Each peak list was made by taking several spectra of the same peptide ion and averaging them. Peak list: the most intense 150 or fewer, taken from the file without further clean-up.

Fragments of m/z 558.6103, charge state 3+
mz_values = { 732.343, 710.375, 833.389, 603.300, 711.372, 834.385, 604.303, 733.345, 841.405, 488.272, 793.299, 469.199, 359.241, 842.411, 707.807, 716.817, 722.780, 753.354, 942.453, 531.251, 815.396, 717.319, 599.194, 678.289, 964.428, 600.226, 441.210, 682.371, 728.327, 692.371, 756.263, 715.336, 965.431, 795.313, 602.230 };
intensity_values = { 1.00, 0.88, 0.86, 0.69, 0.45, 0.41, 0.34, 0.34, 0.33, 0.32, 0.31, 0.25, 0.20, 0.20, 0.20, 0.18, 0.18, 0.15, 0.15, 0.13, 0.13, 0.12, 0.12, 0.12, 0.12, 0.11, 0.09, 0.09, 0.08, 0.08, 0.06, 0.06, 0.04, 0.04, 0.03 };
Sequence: KLPGGAGEMTEDELAR, 90%
Share of listed intensity explained: 84%
Bond coverage: 7 of 15
Stretches of unproven order: K1-L2, P3-E8, L14-R16
Fragment ions: 359.24 [y3], 488.27 [y4], 603.30 [y5], 732.34 [y6], 833.39 [y7], 964.43 [y8], 716.82 [y14^2], 710.38 [b8], 841.41 [b9], 942.45 [b10], 715.34 [y6-NH3], 815.40 [y7-H2O], 707.81 [y14-H2O^2], 692.37 [b8-H2O], 682.37 [a8], 469.20 [internal PGGAGE], 604.30 [y5 13C], 711.37 [b8 13C], 717.32 [y14^2 13C], 733.35 [y6 13C], 834.39 [y7 13C], 842.41 [b9 13C], 965.43 [y8 13C]

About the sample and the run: The biological source of the sample is Zea mays. Fragmentation mode: CID.